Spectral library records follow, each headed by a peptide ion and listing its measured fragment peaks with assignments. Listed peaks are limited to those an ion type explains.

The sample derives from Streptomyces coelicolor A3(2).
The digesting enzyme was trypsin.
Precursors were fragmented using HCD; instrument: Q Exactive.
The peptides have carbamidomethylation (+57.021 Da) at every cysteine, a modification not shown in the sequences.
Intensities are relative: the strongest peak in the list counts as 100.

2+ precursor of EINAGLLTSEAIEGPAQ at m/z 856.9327
101.071 10 immonium Q
102.054 9 a_1
127.085 31 int(GP-28)
129.065 12 y_1-18
130.049 64 y_1-17
141.102 30 int(PA-28)
147.075 100 y_1
155.080 38 int(GP)
169.096 32 int(PA)
186.085 25 int(NA)
199.179 28 int(LL-28)
201.086 10 y_2-17
215.138 71 a_2
218.112 31 y_2
225.122 14 b_2-18
226.117 44 int(GPA)
227.175 9 int(LL)
243.107 16 int(NAG)
243.133 37 b_2
315.164 72 y_3
339.163 36 b_3-18
354.173 11 y_4-18
355.159 25 y_4-17
357.173 9 b_3
372.186 85 y_4
410.199 13 b_4-18
467.218 13 b_5-18
501.226 16 y_5
899.477 9 b_9
1099.565 50 b_11
Confidence: 99%

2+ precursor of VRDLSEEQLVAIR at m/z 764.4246
101.071 6 immonium Q
112.086 12 immonium R-17
157.132 14 int(AI-28)
158.091 19 y_1-17
175.118 100 y_1
185.127 9 int(AI)
201.121 9 int(LS)
217.080 6 int(SE)
239.148 70 b_2-17
240.096 7 int(EQ-18)
256.175 22 b_2
258.106 8 int(EQ)
271.174 16 y_2-17
288.201 9 y_2
342.210 16 y_3-17
354.174 45 b_3-17
359.237 24 y_3
371.200 36 b_3
458.304 15 y_4
467.257 6 b_4-17
479.232 16 b_8^2+
484.282 8 b_4
535.775 10 b_9^2+
571.311 7 b_5
571.389 10 y_5
672.363 10 a_6
699.446 27 y_6
700.354 25 b_6
706.373 16 y_12-17^2+
714.889 7 y_12^2+
755.418 16 p-18^2+
755.916 22 p-17^2+
828.488 30 y_7
929.464 6 a_8
957.452 38 b_8
1042.544 17 a_9
1044.559 42 y_9
1070.538 27 b_9
1141.612 11 a_10
1157.642 29 y_10
1169.609 15 b_10
1212.653 8 a_11
1240.642 21 b_11
1254.658 6 y_11-18
1272.670 44 y_11
1325.730 15 a_12
1353.726 13 b_12
Confidence: 99%

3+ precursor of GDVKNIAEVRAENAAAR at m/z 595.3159
102.055 3 immonium E
112.086 9 immonium R-17
158.091 15 y_1-17
173.054 6 b_2
175.118 35 y_1
229.128 8 y_2-17
299.167 3 int(NIA)
342.210 3 int(VKN)
479.262 45 y_9^2+
502.271 11 y_5
514.255 6 b_5
537.967 6 y_15^3+
543.780 6 y_10^2+
579.300 25 y_11^2+
589.639 3 p-17^3+
627.337 3 b_6
635.841 34 y_12^2+
692.862 100 y_13^2+
702.343 15 y_7
756.910 28 y_14^2+
757.409 31 y_14^2+ 13C
841.419 13 y_8-17
940.483 7 y_9-17
1069.532 7 y_10-17
1140.559 9 y_11-17
Confidence: 99%